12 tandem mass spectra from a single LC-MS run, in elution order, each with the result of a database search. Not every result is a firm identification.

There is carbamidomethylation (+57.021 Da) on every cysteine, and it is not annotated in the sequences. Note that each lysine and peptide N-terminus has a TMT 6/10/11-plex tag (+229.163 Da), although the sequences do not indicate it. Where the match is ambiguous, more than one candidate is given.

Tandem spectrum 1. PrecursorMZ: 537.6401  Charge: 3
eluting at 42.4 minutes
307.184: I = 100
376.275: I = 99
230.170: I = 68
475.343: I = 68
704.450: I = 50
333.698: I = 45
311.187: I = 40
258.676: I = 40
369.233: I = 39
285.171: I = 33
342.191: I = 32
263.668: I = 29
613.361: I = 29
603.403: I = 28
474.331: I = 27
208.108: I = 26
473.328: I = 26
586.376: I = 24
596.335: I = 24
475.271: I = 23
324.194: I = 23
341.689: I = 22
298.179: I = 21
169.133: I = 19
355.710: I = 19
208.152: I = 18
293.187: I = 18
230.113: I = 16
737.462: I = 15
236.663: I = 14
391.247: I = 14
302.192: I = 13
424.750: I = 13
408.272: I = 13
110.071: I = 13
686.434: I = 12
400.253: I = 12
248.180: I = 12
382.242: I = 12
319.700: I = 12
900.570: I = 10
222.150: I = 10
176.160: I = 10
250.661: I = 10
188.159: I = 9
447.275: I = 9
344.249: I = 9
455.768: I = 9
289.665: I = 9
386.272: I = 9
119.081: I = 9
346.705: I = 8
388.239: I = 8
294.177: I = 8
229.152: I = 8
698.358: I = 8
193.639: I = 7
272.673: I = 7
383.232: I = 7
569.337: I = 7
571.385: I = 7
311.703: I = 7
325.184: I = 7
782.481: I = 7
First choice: RGTS[Phospho]PVTQVK
Reliability: moderate
Close rivals: RGT[Phospho]SPVTQVK (very low)
The doubt is over which residue is modified.
Taxon: Homo sapiens
Interpreted peaks, taking the likeliest candidate: b(1)++ at 193.639, b(2)++ at 222.150, tag ion at 230.170, b(3)-H2O++ at 263.668, b(3)++ at 272.673, b(4)-H3PO4++ at 307.184, b(5)-H3PO4++ at 355.710, y(1) at 376.275, b(1) at 386.272, b(7)-H3PO4++ at 455.768, y(2) at 475.343, b(9)-H3PO4++ at 569.337, y(3)-NH3 at 586.376, y(3) at 603.403, b(4)-H3PO4 at 613.361, y(4)-H2O at 686.434, y(4) at 704.450, y(6) at 900.570

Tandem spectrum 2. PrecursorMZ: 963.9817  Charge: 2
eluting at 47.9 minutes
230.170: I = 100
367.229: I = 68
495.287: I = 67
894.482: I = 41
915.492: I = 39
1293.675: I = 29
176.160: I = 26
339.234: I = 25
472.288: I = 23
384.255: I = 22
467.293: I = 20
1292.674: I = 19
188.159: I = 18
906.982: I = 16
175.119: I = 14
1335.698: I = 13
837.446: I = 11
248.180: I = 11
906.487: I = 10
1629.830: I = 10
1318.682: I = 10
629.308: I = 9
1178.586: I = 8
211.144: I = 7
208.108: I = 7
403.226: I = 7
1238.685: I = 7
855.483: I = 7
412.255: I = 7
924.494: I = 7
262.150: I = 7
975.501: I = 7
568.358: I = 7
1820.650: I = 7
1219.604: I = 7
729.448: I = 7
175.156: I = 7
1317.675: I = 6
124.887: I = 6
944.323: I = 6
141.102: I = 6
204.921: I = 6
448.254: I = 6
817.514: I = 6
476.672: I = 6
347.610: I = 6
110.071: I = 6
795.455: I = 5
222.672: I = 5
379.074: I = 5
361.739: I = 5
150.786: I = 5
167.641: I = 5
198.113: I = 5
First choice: HQPWQS[Phospho]PERPLSR
Reliability: very high
Modified residues: phosphorylation on S6
Mass error: +1.3 ppm
Taxon: Homo sapiens
Interpreted peaks: immonium H at 110.071, y(1) at 175.119, tag ion at 230.170, y(2) at 262.150, a(1) at 339.234, b(1) at 367.229, a(2) at 467.293, y(4) at 472.288, b(2) at 495.287, b(6)-H3PO4 at 975.501

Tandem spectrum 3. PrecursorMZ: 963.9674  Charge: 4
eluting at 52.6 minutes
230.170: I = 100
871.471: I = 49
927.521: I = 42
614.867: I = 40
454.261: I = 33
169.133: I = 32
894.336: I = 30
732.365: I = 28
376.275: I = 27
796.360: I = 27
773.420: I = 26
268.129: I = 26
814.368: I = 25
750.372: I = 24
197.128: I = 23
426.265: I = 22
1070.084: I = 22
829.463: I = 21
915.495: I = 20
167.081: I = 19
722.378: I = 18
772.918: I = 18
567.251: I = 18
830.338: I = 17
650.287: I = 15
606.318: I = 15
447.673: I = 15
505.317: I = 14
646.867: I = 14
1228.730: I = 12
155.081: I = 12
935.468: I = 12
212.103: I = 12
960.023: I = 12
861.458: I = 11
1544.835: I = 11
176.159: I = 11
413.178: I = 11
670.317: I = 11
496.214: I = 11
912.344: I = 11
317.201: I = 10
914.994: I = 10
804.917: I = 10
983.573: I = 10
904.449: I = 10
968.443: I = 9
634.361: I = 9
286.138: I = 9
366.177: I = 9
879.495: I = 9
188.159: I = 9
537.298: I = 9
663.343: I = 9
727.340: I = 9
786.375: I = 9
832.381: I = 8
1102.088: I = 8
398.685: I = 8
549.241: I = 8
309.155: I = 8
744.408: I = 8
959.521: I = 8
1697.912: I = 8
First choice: SHM[Oxidation]S[Phospho]GSPGPGGSNTAPSTPVIGGSDKPGM[Oxidation]EEK
Reliability: low
Close rivals: SHM[Oxidation]SGS[Phospho]PGPGGSNTAPSTPVIGGSDKPGM[Oxidation]EEK (very low)
The doubt is over which residue is modified.
Interpreted peaks, taking the likeliest candidate: GPG internal at 212.103, tag ion at 230.170, PST-H2O internal at 268.129, PST internal at 286.138, PGPG internal at 309.155, b(1) at 317.201, PGPGG internal at 366.177, y(1) at 376.275, PGGSN internal at 413.178, a(2) at 426.265, b(6)-H2O++ at 447.673, b(2) at 454.261, y(2) at 505.317, b(3)-CH4SO at 537.298, y(7)-CH4SO++ at 614.867, y(3) at 634.361, y(7)++ at 646.867, b(4)-H3PO4 at 670.317, b(5)-H3PO4 at 727.340, y(11)-CH4SO++ at 772.918, y(11)-CH4SO++ 13C at 773.420, y(11)++ at 804.917, b(6)-H3PO4 at 814.368, y(12)-CH4SO++ at 829.463, y(12)++ at 861.458, y(6)-CH4SO at 871.471, b(6)-H2O at 894.336, b(6) at 912.344, y(14)-CH4SO++ at 927.521, y(6) at 935.468, y(14)++ at 959.521, y(14)++ 13C at 960.023, b(8)-H3PO4 at 968.443, y(17)-CH4SO++ at 1070.084, y(17)++ at 1102.088, y(7)-CH4SO at 1228.730, y(11)-CH4SO at 1544.835

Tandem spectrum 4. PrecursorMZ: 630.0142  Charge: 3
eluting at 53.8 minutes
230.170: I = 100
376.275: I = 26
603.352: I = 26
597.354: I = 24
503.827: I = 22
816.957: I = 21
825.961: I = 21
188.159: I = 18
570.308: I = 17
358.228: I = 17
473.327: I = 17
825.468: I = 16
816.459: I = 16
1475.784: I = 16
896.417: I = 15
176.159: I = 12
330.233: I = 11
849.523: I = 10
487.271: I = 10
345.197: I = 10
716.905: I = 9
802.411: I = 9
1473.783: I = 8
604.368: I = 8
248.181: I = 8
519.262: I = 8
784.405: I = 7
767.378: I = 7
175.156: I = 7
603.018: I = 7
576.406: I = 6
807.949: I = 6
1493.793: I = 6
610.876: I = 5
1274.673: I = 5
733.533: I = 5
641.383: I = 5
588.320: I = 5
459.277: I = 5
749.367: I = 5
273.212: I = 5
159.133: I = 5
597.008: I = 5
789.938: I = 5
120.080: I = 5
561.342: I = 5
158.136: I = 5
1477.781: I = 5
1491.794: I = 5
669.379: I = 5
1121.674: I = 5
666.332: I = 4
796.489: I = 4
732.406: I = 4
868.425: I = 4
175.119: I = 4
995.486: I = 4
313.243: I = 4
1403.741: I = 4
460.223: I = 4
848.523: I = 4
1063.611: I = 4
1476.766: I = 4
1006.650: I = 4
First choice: QET[Phospho]VDCLKK
Reliability: very high
Modified residues: phosphorylation on T3
Mass error: +3.3 ppm
Interpreted peaks: tag ion at 230.170, a(1) at 330.233, b(1) at 358.228, y(1) at 376.275, a(2) at 459.277, b(2) at 487.271, y(4)++ at 503.827, y(5)++ at 561.342, b(3)-H3PO4 at 570.308, prec-H3PO4+++ at 597.354, y(6)++ at 610.876, b(4)-H3PO4 at 669.379, y(2) at 733.533, b(5)-H3PO4 at 784.405, y(4) at 1006.650, y(5) at 1121.674

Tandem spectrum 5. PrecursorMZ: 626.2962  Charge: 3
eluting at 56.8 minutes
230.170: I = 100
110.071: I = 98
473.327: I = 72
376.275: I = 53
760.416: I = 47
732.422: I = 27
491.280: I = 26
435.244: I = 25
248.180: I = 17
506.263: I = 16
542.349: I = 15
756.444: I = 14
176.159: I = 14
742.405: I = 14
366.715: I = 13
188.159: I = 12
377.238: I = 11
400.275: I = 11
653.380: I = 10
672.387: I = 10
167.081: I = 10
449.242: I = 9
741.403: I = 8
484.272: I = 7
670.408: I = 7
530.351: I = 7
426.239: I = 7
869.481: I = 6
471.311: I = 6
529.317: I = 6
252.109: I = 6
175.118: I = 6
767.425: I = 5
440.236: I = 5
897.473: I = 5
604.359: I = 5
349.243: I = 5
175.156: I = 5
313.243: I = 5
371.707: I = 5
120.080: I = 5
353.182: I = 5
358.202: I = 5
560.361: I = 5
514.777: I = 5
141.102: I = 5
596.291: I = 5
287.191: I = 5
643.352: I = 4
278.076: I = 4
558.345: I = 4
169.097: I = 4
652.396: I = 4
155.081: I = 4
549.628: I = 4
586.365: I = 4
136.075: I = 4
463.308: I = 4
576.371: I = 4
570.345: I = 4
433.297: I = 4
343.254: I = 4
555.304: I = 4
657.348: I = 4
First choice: FNIS[Phospho]SHNQS[Phospho]PK
Reliability: low
Close rivals: FNISS[Phospho]HNQS[Phospho]PK (low)
The doubt is over which residue is modified.
Taxon: Homo sapiens
Interpreted peaks, taking the likeliest candidate: immonium H at 110.071, immonium F at 120.080, tag ion at 230.170, HN internal at 252.109, a(1) at 349.243, y(1) at 376.275, b(1) at 377.238, b(6)-H3PO4++ at 449.242, y(2) at 473.327, b(2) at 491.280, b(7)-H3PO4++ at 506.263, y(3)-H3PO4 at 542.349, a(3) at 576.371, b(3) at 604.359, y(4)-H3PO4 at 670.408, b(5)-H3PO4 at 760.416, b(6)-H3PO4 at 897.473

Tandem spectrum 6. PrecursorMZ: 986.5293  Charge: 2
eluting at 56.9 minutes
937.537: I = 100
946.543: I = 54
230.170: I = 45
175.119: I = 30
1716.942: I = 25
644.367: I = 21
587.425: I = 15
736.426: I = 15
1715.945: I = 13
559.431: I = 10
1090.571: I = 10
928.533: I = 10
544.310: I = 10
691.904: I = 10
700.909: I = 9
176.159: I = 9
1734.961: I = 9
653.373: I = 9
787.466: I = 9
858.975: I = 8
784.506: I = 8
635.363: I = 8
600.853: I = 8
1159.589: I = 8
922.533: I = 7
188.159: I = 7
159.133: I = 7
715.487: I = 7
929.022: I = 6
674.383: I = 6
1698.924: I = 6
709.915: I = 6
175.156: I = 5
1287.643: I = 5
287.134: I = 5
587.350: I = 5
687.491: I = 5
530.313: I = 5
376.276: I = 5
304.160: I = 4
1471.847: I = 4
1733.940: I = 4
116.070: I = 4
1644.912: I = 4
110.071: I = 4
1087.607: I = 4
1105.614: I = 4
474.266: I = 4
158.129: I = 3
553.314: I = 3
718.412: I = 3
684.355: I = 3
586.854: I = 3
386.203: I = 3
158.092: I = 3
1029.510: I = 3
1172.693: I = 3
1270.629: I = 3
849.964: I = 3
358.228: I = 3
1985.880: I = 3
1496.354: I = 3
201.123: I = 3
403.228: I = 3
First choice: KQS[Phospho]SSEISLAVER
Reliability: very high
Modified residues: phosphorylation on S3
Mass error: -0.2 ppm
Taxon: Homo sapiens
Interpreted peaks: y(1)-NH3 at 158.092, y(1) at 175.119, IS internal at 201.123, tag ion at 230.170, y(2)-NH3 at 287.134, y(2) at 304.160, y(3)-NH3 at 386.203, y(3) at 403.228, y(4) at 474.266, b(6)-H3PO4++ at 544.310, a(1) at 559.431, y(5) at 587.350, b(1) at 587.425, b(7)-H3PO4++ at 600.853, b(8)-H3PO4++ at 644.367, y(6) at 674.383, b(8)-H2O++ at 684.355, a(2) at 687.491, b(9)-H3PO4++ at 700.909, b(2) at 715.487, b(10)-H3PO4++ at 736.426, b(3)-H3PO4 at 784.506, y(7) at 787.466, prec-H3PO4++ at 937.537, b(6)-H3PO4 at 1087.607, y(10) at 1090.571, y(11)-H3PO4 at 1159.589, y(12)-H3PO4 at 1287.643, b(10)-H3PO4 at 1471.847

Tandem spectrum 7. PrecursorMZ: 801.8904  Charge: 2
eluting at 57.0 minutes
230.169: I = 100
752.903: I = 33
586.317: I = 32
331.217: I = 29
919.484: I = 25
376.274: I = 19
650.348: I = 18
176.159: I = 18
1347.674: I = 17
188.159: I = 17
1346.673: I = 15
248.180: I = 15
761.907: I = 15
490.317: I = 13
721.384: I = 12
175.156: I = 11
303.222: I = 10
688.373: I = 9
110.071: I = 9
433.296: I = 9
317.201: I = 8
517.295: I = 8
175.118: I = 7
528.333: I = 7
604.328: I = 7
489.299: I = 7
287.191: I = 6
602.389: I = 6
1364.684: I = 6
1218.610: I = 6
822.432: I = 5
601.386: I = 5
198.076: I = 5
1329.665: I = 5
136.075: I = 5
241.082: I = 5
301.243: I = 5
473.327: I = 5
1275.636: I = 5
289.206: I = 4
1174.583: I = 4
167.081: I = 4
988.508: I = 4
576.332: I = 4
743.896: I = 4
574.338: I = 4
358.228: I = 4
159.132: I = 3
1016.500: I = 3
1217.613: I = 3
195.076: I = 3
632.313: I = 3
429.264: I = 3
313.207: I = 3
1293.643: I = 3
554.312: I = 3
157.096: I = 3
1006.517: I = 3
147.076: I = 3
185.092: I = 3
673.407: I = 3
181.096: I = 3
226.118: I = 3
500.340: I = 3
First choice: TWS[Phospho]PTACGGK
Reliability: very high
Modified residues: phosphorylation on S3
Mass error: -1.0 ppm
Taxon: Homo sapiens
Interpreted peaks: tag ion at 230.169, a(1) at 303.222, b(1) at 331.217, y(1) at 376.274, y(2) at 433.296, a(2) at 489.299, y(3) at 490.317, b(2) at 517.295, b(3)-H3PO4 at 586.317, y(4) at 650.348, y(5) at 721.384, prec-H3PO4++ at 752.903, y(6) at 822.432, y(7) at 919.484, y(8)-H3PO4 at 988.508, y(9)-H3PO4 at 1174.583

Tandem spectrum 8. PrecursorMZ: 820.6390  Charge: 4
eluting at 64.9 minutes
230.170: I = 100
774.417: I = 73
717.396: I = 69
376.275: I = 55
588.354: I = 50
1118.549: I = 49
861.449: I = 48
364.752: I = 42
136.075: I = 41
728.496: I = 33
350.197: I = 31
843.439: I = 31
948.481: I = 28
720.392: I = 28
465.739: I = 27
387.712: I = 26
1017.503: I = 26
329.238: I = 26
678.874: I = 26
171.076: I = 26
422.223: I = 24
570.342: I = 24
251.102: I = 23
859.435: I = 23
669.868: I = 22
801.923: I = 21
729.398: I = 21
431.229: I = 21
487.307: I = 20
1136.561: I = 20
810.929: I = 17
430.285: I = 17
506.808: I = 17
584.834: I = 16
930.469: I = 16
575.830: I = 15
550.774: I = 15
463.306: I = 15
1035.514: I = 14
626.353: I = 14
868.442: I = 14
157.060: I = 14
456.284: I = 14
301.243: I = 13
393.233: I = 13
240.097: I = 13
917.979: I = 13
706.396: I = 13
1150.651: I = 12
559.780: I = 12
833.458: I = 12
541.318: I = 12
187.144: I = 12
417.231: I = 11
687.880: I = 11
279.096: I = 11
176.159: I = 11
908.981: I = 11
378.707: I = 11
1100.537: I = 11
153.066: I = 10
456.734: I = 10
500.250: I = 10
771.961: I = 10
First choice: VTGTEGSSSTLVDYT[Phospho]STSSTGGS[Phospho]PVRK
Reliability: low
Close rivals: VTGTEGSSSTLVDY[Phospho]TSTSSTGGS[Phospho]PVRK (very low)
The doubt is over which residue is modified.
Interpreted peaks, taking the likeliest candidate: immonium Y at 136.075, tag ion at 230.170, DY-CO internal at 251.102, DY internal at 279.096, a(1) at 301.243, b(1) at 329.238, y(4)++ at 364.752, y(1) at 376.275, b(2) at 430.285, y(7)-H3PO4++ at 456.284, b(3) at 487.307, y(8)-H3PO4++ at 506.808, b(4)-H2O at 570.342, b(4) at 588.354, y(12)-H3PO4++ at 687.880, b(5) at 717.396, y(4) at 728.496, b(6) at 774.417, a(7) at 833.458, b(7)-H2O at 843.439, b(7) at 861.449, b(8)-H2O at 930.469, b(8) at 948.481, b(9)-H2O at 1017.503, b(9) at 1035.514, b(10)-H2O at 1118.549, b(10) at 1136.561

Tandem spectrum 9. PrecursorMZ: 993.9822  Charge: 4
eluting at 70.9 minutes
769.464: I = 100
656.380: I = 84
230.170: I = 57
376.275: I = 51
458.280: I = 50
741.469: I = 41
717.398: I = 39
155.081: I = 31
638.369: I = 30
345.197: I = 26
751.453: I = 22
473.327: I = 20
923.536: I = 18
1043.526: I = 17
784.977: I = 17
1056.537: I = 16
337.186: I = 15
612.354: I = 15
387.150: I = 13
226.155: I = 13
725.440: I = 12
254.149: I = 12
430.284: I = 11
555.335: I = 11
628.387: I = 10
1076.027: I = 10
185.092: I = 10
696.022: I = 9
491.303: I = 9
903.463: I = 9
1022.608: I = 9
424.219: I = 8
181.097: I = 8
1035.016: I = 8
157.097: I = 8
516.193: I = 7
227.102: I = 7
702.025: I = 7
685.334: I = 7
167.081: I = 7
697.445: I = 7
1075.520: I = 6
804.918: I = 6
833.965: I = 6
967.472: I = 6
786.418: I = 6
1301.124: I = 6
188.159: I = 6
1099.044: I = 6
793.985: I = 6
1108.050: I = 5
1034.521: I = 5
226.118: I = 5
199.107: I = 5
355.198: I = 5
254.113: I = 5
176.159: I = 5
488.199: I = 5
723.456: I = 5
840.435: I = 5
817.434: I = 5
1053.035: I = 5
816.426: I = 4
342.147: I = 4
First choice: DLPTIPGVTSPSSDEPPM[Oxidation]EASQSHLRNS[Phospho]PEDK
Reliability: moderate
Close rivals: DLPTIPGVTSPSSDEPPM[Oxidation]EASQS[Phospho]HLRNSPEDK (very low)
The doubt is over which residue is modified.
Taxon: Homo sapiens
Interpreted peaks, taking the likeliest candidate: PG internal at 155.081, GV internal at 157.097, SP-H2O internal at 167.081, PT-H2O internal at 181.097, SP internal at 185.092, PT internal at 199.107, EP internal at 227.102, tag ion at 230.170, PGV internal at 254.149, PPM[Oxidation] internal at 342.147, b(1) at 345.197, PGVT internal at 355.198, y(1) at 376.275, PSSD internal at 387.150, a(2) at 430.284, b(2) at 458.280, y(2) at 491.303, PSSDE internal at 516.193, b(3) at 555.335, a(4) at 628.387, b(4)-H2O at 638.369, b(4) at 656.380, y(4) at 717.398, a(5) at 741.469, b(5)-H2O at 751.453, b(5) at 769.464, y(5)-H3PO4 at 786.418, y(12)-H3PO4++ at 804.918, y(13)-H3PO4++ at 840.435, b(7) at 923.536, b(8) at 1022.608, y(17)-H3PO4++ at 1075.520, y(17)-H3PO4++ 13C at 1076.027

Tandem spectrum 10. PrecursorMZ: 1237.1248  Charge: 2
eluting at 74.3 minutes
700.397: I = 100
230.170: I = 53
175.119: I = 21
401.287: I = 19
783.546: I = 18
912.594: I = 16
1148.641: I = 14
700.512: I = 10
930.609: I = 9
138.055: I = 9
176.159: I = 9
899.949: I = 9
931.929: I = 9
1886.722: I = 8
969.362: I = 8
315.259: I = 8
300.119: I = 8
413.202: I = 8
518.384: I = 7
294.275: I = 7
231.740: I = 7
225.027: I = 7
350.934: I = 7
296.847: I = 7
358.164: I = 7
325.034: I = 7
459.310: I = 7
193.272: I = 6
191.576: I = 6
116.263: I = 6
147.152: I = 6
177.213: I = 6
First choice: IKTEPSS[Phospho]PLS[Phospho]DPSDIIR
Reliability: very low
Close rivals: IKTEPS[Phospho]S[Phospho]PLSDPSDIIR (very low); IKTEPS[Phospho]SPLS[Phospho]DPSDIIR (very low); IKT[Phospho]EPSS[Phospho]PLSDPSDIIR (very low)
The doubt is over which residue is modified.
Taxon: Homo sapiens
Interpreted peaks, taking the likeliest candidate: y(1) at 175.119, tag ion at 230.170, DPS internal at 300.119, a(1) at 315.259, y(3) at 401.287, PSDI internal at 413.202, KT internal at 459.310, y(6) at 700.397, b(2) at 700.512, b(3)-H2O at 783.546, b(4)-H2O at 912.594, b(4) at 930.609

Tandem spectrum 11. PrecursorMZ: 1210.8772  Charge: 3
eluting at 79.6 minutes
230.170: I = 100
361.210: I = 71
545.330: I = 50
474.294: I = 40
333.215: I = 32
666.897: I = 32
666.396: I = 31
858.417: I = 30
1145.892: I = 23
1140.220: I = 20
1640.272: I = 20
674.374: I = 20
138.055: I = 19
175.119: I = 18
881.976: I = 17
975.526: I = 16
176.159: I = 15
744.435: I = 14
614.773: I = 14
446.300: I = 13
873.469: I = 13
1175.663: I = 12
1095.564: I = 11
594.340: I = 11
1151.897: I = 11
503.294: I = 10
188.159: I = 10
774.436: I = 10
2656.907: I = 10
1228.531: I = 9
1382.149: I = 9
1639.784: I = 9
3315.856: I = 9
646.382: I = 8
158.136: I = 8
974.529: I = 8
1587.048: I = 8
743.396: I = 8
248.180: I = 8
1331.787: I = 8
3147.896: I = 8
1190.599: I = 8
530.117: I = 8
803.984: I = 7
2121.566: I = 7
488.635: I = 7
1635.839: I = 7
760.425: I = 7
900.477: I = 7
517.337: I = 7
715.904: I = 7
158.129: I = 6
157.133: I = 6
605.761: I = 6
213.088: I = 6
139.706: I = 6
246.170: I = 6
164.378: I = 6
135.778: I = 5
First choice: MLAES[Phospho]DES[Phospho]GDEESVSQTDKTELQNTLR
Reliability: low
Close rivals: MLAES[Phospho]DESGDEES[Phospho]VSQTDKTELQNTLR (very low)
The doubt is over which residue is modified.
Taxon: Homo sapiens
Interpreted peaks, taking the likeliest candidate: y(1) at 175.119, tag ion at 230.170, a(1) at 333.215, b(1) at 361.210, a(2) at 446.300, b(2) at 474.294, y(4) at 503.294, a(3) at 517.337, b(3) at 545.330, a(4) at 646.382, y(9)++ at 666.396, y(9)++ 13C at 666.897, b(4) at 674.374, b(5)-H3PO4 at 743.396, y(6) at 744.435, y(11)++ at 774.436, b(6)-H3PO4 at 858.417, y(7) at 873.469, y(13)++ at 881.976, y(8) at 974.529, y(17)-NH3++ at 1095.564, y(9) at 1331.787

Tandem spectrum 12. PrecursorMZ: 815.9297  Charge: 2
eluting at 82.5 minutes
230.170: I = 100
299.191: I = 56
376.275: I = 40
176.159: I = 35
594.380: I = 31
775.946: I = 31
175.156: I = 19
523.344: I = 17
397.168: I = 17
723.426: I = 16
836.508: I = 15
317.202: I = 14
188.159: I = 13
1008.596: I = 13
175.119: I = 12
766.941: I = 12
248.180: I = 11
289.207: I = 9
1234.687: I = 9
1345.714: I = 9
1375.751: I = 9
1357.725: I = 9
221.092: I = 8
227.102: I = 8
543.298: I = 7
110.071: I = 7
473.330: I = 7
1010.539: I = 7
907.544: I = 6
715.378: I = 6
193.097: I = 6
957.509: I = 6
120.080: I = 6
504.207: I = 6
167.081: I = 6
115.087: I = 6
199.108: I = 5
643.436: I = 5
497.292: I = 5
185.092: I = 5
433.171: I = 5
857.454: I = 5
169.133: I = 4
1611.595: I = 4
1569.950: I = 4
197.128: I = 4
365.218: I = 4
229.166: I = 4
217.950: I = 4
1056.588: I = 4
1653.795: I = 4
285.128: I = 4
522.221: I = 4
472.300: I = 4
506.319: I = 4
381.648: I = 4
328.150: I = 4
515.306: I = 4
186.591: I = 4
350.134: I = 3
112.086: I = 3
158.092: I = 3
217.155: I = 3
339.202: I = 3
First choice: S[Phospho]PETALEAFK
Reliability: very high
Modified residues: phosphorylation on S1
Mass error: +1.7 ppm
Taxon: Homo sapiens
Interpreted peaks: immonium F at 120.080, tag ion at 230.170, PET internal at 328.150, y(1) at 376.275, b(1) at 397.168, y(2)-NH3 at 506.319, y(2) at 523.344, y(3) at 594.380, y(4) at 723.426, prec-H3PO4++ at 766.941, y(5) at 836.508, y(6) at 907.544, y(7) at 1008.596, b(8)-H3PO4 at 1010.539, y(9) at 1234.687

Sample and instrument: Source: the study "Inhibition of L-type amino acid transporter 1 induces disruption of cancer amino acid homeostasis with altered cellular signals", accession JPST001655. The sample is from Homo sapiens. Tryptic phosphopeptides enriched by Fe(III)-IMAC, TMT 10-plex labeled, mixed, high pH C18 fractionated; nano LC-MS/MS on Q Exactive, MS2-based TMT quantitation. Recorded for this sample: material: biliary tract cancer cells; strain: KKU-213; time: 30 min; extract: Fe(III)-IMAC phosphopeptide enrichment. Protease: trypsin. MS/MS acquired on Q Exactive.